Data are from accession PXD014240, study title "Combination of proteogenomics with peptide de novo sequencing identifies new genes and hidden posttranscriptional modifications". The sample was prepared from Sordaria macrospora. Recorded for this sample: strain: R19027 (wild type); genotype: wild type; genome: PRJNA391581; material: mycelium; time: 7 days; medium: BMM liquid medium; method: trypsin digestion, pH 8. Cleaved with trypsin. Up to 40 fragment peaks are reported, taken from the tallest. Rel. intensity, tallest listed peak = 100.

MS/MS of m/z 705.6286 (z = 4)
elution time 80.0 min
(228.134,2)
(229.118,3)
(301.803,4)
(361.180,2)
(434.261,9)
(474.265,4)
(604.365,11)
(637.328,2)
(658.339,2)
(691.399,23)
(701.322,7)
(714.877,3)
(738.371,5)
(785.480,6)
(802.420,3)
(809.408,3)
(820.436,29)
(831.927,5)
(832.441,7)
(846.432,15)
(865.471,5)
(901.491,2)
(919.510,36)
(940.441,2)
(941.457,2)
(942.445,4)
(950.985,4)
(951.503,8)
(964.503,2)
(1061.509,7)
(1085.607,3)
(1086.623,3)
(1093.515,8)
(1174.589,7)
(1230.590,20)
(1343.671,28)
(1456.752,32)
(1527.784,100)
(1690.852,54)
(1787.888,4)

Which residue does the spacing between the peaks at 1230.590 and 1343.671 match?
The distance between the peaks is 113.081, which fits the residue mass of leucine or isoleucine (L/I), 113.084.

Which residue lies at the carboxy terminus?
K, that is, lysine.

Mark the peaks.
229.118 internal VE
434.261 y4
604.365 y6
691.399 y7
802.420 y8-H2O
820.436 y8
901.491 y9-H2O
919.510 y9
950.985 b18 2+
1093.515 b11
1230.590 b12
1343.671 b13
1456.752 b14
1527.784 b15
1690.852 b16
1787.888 b17

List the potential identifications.
  GDVAHNSAVIEHLLAYPIVESGISTVK, 99%